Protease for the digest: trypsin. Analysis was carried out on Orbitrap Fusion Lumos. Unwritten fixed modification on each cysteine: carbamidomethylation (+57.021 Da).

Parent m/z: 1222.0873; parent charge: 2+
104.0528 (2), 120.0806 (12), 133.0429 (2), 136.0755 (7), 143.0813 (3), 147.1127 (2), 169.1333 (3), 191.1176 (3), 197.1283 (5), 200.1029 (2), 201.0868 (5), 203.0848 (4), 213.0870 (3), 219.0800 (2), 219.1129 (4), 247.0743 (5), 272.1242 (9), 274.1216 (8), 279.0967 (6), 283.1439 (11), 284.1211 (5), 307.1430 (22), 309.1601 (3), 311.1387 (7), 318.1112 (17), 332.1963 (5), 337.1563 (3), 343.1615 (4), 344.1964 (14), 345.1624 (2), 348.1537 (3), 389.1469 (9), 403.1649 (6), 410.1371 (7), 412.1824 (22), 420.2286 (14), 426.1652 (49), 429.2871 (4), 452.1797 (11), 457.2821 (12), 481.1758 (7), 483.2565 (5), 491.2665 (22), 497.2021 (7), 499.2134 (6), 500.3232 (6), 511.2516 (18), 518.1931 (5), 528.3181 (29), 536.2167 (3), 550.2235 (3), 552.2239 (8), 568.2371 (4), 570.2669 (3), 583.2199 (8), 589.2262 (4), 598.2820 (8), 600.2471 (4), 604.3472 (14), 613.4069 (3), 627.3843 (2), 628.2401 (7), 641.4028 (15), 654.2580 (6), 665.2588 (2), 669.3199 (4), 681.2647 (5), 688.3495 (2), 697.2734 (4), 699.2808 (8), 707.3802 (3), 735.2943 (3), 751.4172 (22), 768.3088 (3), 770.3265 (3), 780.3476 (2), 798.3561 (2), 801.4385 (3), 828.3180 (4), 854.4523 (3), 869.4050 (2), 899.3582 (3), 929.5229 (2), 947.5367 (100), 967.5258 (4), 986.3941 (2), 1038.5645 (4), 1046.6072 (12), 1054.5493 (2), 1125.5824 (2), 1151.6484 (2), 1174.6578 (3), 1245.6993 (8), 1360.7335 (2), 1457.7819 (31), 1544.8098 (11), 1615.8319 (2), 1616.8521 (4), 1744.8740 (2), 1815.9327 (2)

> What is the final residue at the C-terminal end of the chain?
That is lysine (K).

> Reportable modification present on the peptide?
No, nothing to report.

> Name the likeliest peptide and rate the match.
1. FYDMAAEASPDAQVPVFLALCK - almost certain

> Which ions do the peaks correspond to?
mz,ion
947.5367,y8
426.1652,b3
1457.7819,y13
528.3181,PVFLA internal
412.1824,PDAQ internal
751.4172,y6
307.1430,y2
491.2665,y4
511.2516,PDAQV internal
318.1112,DMA internal
641.4028,PVFLAL internal
604.3472,y5
344.1964,PVF internal
420.2286,y3
120.0806,imm. F
1046.6072,y9
457.2821,PVFL internal
283.1439,a2
1544.8098,y14
389.1469,DMAA internal
272.1242,AAE internal
1245.6993,y11
274.1216,LC internal
699.2808,b6
136.0755,imm. Y
628.2401,b5
481.1758,YDMA internal
311.1387,b2
410.1371,YDM internal
279.0967,YD internal
403.1649,MAAE internal
201.0868,AE internal
197.1283,VP internal
247.0743,DM internal
332.1963,FLA internal
681.2647,b6-H2O
284.1211,PDA internal
828.3180,b7
203.0848,MA internal
343.1615,AAEA internal
600.2471,a5
169.1333,VP-CO internal
1174.6578,y10
213.0870,PD internal
899.3582,b8
143.0813,AA internal
219.0800,DM-CO internal
1615.8319,y15
1744.8740,y16
104.0528,imm. M
133.0429,imm. C(cam)
1360.7335,y12
200.1029,AQ internal
1815.9327,y17
147.1127,y1
986.3941,b9

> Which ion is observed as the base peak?
The m/z 947.5367 peak is y8, meaning the last 8 residues (PVFLALCK), charge 1+.